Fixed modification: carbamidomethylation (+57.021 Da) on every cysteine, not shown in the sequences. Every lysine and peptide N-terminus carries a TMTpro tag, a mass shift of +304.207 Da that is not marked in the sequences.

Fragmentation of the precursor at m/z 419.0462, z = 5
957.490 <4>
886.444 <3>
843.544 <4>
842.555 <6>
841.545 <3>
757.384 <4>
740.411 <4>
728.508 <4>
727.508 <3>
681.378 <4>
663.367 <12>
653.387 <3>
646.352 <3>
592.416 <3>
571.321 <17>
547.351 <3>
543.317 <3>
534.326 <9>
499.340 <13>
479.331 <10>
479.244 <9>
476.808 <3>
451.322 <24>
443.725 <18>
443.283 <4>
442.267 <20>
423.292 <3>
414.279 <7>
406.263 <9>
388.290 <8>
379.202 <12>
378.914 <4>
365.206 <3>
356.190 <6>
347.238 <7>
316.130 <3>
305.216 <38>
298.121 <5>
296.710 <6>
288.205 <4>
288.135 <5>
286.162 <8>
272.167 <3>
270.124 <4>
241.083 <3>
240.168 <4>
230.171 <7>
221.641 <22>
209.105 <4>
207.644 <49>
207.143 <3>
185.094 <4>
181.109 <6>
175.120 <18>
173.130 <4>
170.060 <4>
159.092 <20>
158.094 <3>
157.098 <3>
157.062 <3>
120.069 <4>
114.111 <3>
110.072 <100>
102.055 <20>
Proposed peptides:
1. HEWEAHNKK 99%
Modifications: only the fixed ones
Elemental formula: C76[13C]21H150N20[15N]6O24
Precursor error: +4.9 ppm
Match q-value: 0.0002
Protein: Spectrin beta chain, non-erythrocytic 1 (Sptbn1, Q62261)
Position in protein: 2207-2215
Measured neutral mass: 2090.195 Da
Order not fixed by the main ion series: N7-K8
Fragment ions: 102.06 immonium E, 110.07 immonium H, 159.09 immonium W, 181.11 int(AH-CO), 209.11 int(AH), 221.64 b1 2+, 286.16 b2 2+, 288.14 int(EW-CO), 298.12 int(EW-H2O), 305.22 cleaved tag, 316.13 int(EW), 378.91 y4 3+, 379.20 b3 2+, 414.28 a1, 443.73 b4 2+, 451.32 y1, 479.24 b5 2+, 499.34 y3 2+, 543.32 a2, 547.35 int(NK), 571.32 b2, 886.44 b4, 957.49 b5

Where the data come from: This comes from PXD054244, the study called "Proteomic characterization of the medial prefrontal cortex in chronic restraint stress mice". Organism of origin: Mus musculus. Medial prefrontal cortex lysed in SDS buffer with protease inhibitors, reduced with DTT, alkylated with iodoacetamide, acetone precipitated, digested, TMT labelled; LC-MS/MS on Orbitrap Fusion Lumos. The sample: material: medial prefrontal cortex. The sample was digested using trypsin. Acquisition instrument: Orbitrap Fusion Lumos.